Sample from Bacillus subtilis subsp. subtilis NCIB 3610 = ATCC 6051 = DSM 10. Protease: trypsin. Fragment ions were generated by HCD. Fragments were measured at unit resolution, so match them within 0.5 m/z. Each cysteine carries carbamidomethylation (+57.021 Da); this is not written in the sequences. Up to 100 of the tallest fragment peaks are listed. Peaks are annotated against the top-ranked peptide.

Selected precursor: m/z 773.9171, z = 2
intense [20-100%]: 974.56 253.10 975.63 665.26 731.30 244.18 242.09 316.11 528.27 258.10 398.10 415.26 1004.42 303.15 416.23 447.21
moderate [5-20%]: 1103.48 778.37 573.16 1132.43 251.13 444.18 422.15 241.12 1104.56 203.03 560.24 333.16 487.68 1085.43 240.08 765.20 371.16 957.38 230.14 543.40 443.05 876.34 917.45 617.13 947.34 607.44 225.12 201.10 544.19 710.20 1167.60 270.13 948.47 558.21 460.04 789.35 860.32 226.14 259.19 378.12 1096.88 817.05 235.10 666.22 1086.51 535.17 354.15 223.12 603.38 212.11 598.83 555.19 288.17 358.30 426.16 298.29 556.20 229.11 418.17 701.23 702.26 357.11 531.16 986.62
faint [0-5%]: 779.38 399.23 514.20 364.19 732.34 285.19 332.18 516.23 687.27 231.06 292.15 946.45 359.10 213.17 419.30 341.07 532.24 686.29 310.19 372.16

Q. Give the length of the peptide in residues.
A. The peptide has 14 residues.

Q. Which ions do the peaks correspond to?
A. 244.18 (y2 +PK); 358.30 (y3 +N); 415.26 (y4 +G); 528.27 (y5 +I); 665.26 (y6 +H); 778.37 (y7 +I); 974.56 (y9 +PV); 487.68 (y9++); 1103.48 (y10 +E); 203.03 (b2 +SD); 316.11 (b3 +I); 444.18 (b4 +Q); 573.16 (b5 +E); 1132.43 (b10); 398.10 (y4-NH3); 426.16 (b4-H2O); 555.19 (b5-H2O); 288.17 (a3); 765.20 (p-H2O++); 399.23 (y4-NH3 isotope); 666.22 (y6 isotope); 779.38 (y7 isotope); 975.63 (y9 isotope); 1104.56 (y10 isotope)

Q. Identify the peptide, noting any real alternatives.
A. SDIQEPVIHIGNPK
Match confidence: 99%
Runners-up: none found

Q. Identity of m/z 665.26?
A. You are looking at y6 at m/z 665.26, which corresponds to the last 6 residues (HIGNPK), charge 1+.

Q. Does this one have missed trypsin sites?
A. No, none.

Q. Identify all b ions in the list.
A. b2, b3, b4, b5 and b10.

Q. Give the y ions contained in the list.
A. y2, y3, y4, y5, y6, y7, y9 and y10.